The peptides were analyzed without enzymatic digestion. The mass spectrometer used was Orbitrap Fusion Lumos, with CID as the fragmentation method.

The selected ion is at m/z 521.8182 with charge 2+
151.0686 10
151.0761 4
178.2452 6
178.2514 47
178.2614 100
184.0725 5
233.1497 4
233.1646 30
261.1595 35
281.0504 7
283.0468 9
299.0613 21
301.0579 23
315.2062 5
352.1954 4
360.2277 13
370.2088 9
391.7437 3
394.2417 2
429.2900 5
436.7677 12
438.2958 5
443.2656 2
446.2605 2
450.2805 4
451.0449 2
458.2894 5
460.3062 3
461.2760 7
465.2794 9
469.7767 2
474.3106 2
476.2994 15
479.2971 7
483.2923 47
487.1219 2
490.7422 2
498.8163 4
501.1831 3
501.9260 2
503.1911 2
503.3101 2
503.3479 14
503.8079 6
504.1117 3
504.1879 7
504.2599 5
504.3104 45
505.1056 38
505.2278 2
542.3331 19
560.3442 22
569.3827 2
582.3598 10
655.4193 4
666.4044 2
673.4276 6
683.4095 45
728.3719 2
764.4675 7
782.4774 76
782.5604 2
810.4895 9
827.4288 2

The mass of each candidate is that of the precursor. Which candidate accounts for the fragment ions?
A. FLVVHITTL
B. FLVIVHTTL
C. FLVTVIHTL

C = FLVTVIHTL.

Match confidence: 0.99
Peak identities: 233.1497 is y2, 233.1646 is a2, 261.1595 is b2, 352.1954 is y3-H2O, 360.2277 is b3, 370.2088 is y3, 391.7437 is y7²⁺, 443.2656 is b4-H2O, 461.2760 is b4, 465.2794 is y4-H2O, 483.2923 is y4, 542.3331 is b5-H2O, 560.3442 is b5, 582.3598 is y5, 655.4193 is b6-H2O, 673.4276 is b6, 683.4095 is y6, 764.4675 is y7-H2O, 782.4774 is y7, 810.4895 is b7